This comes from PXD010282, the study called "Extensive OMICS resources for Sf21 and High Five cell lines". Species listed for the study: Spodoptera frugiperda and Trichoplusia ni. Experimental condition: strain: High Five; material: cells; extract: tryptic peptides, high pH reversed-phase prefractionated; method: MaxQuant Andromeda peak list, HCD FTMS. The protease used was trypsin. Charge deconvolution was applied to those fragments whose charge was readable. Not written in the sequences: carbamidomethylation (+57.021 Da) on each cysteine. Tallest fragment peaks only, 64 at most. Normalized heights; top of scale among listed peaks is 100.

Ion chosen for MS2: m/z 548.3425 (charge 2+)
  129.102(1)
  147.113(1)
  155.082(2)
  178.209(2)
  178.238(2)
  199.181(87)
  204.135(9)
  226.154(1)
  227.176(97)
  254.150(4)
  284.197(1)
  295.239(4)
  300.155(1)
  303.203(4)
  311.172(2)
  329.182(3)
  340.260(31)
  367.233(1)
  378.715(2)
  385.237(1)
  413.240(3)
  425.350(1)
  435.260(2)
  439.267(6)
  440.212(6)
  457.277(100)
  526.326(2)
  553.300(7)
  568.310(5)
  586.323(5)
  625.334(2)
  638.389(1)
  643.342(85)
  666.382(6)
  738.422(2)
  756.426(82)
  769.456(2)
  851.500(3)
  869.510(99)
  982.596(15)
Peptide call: ILLLGEPGVGK
Conf.: confident, 99%
Modified residues: none; Theoretical neutral mass: 1094.6699 Da; Precursor error: +0.5 ppm; Share of listed intensity explained: 93%; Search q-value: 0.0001; Neutral mass: 1094.670 Da
Peak assignments: 147.113 y1 | 204.135 y2 | 303.203 y3 | 457.277 y5 | 586.323 y6 | 643.342 y7 | 756.426 y8 | 378.715 y8^2 | 869.510 y9 | 435.260 y9^2 | 982.596 y10 | 227.176 b2 | 340.260 b3 | 129.102 y1-H2O | 568.310 y6-H2O | 625.334 y7-H2O | 738.422 y8-H2O | 851.500 y9-H2O | 199.181 a2 | 155.082 int PG | 254.150 int PGV | 284.197 int LLG | 300.155 int LGE | 311.172 int PGVG | 413.240 int LLGE